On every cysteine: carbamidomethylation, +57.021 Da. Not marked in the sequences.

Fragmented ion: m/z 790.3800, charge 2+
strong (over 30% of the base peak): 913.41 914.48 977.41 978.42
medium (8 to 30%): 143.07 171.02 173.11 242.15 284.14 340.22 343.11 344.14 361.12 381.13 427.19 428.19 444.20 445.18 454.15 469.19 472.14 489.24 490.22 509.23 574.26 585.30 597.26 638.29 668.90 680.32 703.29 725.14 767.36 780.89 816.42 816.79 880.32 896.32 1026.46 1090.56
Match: STATELPIEEQM(ox)SK
Reliability: 99%
Mods: oxidation on M12
Theoretical neutral mass: 1578.7447 Da
Matched intensity: 42%
Backbone bonds with an ion: 8 of 13
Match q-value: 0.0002
Organism: Trichodesmium erythraeum
Neutral mass: 1578.745 Da
What each peak is: {"977.41": "y8", "978.42": "y8 isotope", "242.15": "b3-H2O", "1090.56": "y9", "343.11": "b4-H2O", "638.29": "y5", "472.14": "b5-H2O", "767.36": "y6", "171.02": "b2-H2O", "585.30": "b6-H2O", "880.32": "y7", "381.13": "y3", "489.24": "y8++", "509.23": "y4", "361.12": "b4"}

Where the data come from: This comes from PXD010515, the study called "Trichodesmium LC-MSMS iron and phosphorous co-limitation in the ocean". The sample originates from Trichodesmium erythraeum IMS101. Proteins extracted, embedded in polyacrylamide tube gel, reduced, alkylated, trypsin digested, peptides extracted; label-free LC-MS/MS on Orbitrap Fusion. Sample details: strain: IMS101. The protease used was trypsin. The instrument in this experiment was Orbitrap Fusion. Expect fragment mass errors of up to 0.5 m/z.